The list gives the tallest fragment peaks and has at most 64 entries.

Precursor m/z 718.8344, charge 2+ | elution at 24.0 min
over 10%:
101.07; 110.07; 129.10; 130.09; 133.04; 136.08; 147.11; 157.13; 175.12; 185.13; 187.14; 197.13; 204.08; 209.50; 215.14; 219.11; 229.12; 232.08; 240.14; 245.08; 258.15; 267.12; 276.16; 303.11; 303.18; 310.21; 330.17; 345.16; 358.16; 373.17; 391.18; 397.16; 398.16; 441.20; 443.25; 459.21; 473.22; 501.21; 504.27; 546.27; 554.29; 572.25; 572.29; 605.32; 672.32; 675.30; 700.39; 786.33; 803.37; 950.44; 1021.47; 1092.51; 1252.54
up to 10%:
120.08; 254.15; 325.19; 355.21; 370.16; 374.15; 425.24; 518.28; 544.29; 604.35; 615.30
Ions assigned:
- 175.12: y1
- 303.18: y2
- 546.27: y4
- 675.30: y5
- 803.37: y6
- 950.44: y7
- 1021.47: y8
- 1092.51: y9
- 1252.54: y10
- 185.13: b2
- 345.16: b3
- 786.33: y6-NH3
- 157.13: a2
- 303.11: C[Carbamidomethyl]AA internal
- 101.07: imm. Q
- 120.08: imm. F
- 133.04: imm. C(cam)
Interpretation: ALC[Carbamidomethyl]AAFQENEQR - 0.99
Mods: carbamidomethylation on C3
Monoisotopic mass: 1435.6514 Da
Residues whose order the peaks leave open: A1-L2, N9-E10

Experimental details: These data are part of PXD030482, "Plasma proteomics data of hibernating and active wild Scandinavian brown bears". Taxonomy: Ursus arctos arctos. Sample conditions: material: blood plasma (EDTA); extract: 50K MWCO filter permeate. The digestion used trypsin. These are HCD spectra acquired on Q Exactive HF.